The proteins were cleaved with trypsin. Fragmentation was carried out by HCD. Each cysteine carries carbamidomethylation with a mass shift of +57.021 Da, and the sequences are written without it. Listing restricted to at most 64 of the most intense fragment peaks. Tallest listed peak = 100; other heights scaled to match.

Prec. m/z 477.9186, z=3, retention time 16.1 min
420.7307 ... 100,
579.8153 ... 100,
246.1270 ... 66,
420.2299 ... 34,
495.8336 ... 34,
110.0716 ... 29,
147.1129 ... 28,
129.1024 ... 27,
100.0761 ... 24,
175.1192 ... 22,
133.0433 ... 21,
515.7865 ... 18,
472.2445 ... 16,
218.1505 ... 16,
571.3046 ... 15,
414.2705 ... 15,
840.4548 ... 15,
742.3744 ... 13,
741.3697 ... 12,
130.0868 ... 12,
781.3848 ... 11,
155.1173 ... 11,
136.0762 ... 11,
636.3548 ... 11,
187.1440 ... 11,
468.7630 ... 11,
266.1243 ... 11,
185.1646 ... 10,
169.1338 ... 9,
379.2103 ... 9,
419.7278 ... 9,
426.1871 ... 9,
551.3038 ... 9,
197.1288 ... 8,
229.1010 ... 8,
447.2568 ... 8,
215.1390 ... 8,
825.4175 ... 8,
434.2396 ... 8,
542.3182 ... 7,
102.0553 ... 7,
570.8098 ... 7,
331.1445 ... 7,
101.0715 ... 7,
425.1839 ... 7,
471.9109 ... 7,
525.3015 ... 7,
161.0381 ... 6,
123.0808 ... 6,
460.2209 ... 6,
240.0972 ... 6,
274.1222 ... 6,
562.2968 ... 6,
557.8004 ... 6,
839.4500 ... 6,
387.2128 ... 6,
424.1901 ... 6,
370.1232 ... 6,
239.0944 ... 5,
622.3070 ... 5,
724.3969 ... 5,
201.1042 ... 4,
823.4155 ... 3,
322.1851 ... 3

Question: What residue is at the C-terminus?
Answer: R (arginine).

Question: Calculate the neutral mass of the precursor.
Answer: Applying (m/z − 1.00728) × 3 yields 1430.734 Da.

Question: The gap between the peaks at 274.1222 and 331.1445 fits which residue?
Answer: Gap 57.0223: glycine (G), residue mass 57.0215.

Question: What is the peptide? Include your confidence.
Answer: CLGAHIHTPNRR
Match probability: 0.99

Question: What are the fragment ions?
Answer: y10++ at 579.82 | a2+ at 246.13 | Imm-H at 110.07 | y1+ at 175.12 | a1+ at 133.04 | y8++ at 515.79 | p-NH3+++ at 472.24 | y10-NH3++ at 571.30 | y11++ at 636.35 | internal GAH at 266.12 | internal LGAH at 379.21 | y9++ at 551.30 | y7++ at 447.26 | y4+ at 542.32 | y10-H2O++ at 570.81 | b3+ at 331.14 | p-H2O+++ at 471.91 | b2+ at 274.12 | y5++ at 322.19

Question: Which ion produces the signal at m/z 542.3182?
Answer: That peak, m/z 542.3182, is y4+: the last 4 residues (PNRR), charge 1+.

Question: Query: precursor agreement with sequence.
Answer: With a calculated m/z of 477.9177, the error comes to +1.8 ppm.

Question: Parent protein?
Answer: Mitogen-activated protein kinase kinase kinase 6 (MAP3K6, O95382), residues 1042 to 1053.

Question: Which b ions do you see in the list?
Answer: b2 and b3.